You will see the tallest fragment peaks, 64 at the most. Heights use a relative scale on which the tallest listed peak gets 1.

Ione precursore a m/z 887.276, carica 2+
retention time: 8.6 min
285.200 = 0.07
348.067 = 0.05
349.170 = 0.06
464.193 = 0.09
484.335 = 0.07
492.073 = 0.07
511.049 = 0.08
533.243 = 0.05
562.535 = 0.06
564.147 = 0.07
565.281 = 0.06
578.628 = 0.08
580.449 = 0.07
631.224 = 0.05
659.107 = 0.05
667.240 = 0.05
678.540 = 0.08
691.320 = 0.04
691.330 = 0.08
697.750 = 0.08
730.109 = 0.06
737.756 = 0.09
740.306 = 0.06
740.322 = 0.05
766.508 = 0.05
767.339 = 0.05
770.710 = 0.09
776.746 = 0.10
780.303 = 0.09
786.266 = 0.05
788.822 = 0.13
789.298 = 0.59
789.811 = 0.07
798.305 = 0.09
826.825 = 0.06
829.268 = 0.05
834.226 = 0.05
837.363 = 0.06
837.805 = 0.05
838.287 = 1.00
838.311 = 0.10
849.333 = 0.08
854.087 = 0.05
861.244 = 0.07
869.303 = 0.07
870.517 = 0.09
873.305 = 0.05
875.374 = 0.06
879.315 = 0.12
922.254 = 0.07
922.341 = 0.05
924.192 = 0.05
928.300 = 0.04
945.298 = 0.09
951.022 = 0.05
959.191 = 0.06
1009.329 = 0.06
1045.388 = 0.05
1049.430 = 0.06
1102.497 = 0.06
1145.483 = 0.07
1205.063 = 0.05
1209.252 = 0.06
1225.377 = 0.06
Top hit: RKS[+79.9663]LS[+79.9663]DS[+79.9663]ES[+79.9663]DDSK (prob. 0.40); alternatively RKS[+79.9663]LSDS[+79.9663]ES[+79.9663]DDS[+79.9663]K (prob. 0.05)
Localization is not certain.
Precursor neutral mass: 1772.537 Da
Fragment ions under the best match: 285.200 is b2, 349.170 is y3, 464.193 is y4, 565.281 is b4, 770.710 is b11(2+), 829.268 is y7-98, 838.287 is p-98(2+), 1045.388 is b8-98, 1209.252 is y9

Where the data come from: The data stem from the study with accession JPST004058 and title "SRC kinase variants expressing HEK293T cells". Sample origin: Homo sapiens. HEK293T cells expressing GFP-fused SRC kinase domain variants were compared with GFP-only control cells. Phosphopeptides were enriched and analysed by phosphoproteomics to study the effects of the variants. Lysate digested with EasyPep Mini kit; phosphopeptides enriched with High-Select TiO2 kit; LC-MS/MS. The enzyme used for digestion was trypsin.